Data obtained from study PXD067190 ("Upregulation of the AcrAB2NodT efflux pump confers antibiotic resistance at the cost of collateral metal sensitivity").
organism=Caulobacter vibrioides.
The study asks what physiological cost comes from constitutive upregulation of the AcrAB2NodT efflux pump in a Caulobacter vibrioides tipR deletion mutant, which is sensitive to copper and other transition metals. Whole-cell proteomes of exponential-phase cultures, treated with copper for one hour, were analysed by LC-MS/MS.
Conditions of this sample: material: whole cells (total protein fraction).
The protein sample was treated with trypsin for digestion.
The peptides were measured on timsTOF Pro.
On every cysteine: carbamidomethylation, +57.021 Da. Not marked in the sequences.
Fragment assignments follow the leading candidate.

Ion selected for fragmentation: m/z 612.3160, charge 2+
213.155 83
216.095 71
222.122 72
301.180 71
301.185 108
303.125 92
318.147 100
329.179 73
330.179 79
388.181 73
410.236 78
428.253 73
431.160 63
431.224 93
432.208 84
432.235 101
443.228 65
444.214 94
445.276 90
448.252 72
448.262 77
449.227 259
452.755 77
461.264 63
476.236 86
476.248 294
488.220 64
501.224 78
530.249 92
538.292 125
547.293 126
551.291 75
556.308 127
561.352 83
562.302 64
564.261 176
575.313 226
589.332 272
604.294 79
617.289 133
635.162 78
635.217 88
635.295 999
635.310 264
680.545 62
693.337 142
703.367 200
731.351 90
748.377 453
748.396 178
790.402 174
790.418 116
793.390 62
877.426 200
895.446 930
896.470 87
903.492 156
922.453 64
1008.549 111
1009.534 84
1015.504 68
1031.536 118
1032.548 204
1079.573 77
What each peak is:
449.23  y4
564.26  y5 +D
635.30  y6 +A
318.15  y6 2+
748.38  y7 +I
895.45  y8 +F
1008.55  y9 +I
1079.57  y10 +A
216.10  b3 +SGA
329.18  b4 +I
476.25  b5 +F
589.33  b6 +I
903.49  b9 +ADK
1031.54  b10 +Q
303.13  y3-H2O
431.22  y4-H2O
432.21  y4-NH3
617.29  y6-H2O
731.35  y7-NH3
877.43  y8-H2O
551.29  b11-NH3 2+
301.19  a4
448.25  a5
445.28  internal AIFI
ID: SGAIFIADKQSS (confidence 99%)
Modified residues: none | Calculated mass: 1222.6194 Da | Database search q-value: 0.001 | Taxon: Caulobacter vibrioides | Observed mass: 1222.617 Da | Peptide ends: one end was not made by the enzyme | Order taken from the database: S1-G2